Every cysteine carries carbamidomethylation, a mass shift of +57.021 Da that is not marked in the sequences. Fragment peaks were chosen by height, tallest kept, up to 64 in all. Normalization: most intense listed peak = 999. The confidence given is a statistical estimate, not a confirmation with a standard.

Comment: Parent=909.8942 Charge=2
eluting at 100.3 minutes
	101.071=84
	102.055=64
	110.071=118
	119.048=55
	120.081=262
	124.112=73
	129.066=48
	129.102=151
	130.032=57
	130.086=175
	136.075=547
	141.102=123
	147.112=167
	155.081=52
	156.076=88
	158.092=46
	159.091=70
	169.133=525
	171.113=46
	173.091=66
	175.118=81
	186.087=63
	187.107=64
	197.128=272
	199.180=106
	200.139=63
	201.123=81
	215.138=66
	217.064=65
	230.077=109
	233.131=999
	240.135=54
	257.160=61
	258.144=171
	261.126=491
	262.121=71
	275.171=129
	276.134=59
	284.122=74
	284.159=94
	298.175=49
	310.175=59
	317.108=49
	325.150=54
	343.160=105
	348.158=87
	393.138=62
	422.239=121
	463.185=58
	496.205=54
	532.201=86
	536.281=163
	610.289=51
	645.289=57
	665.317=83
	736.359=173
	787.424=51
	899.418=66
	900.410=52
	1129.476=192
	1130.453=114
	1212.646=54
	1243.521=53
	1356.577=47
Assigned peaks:
147.112,y1 +K
275.171,y2 +Q
422.239,y3 +F
536.281,y4 +N
736.359,y6 +AE
899.418,y7 +Y
1129.476,y9 +DD
261.126,b2 +M[Oxidation]L
348.158,b3 +S
463.185,b4 +D
129.102,y1-H2O
130.086,y1-NH3
257.160,y2-H2O
258.144,y2-NH3
197.128,b2-CH4SO
284.159,b3-CH4SO
233.131,a2
201.123,LS internal
230.077,DN internal
276.134,FQ internal
317.108,SDN internal
343.160,DNI internal
101.071,imm. Q
102.055,imm. E
120.081,imm. F
136.075,imm. Y
Rank 1: M[Oxidation]LSDNIDDYAENFQK (prob. 99%)
Mods: oxidation on M1; Theoretical neutral mass: 1817.7778 Da; Intensity explained: 62%

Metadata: The proteins underwent trypsin digestion. Acquisition details: instrument Q Exactive, fragmentation HCD.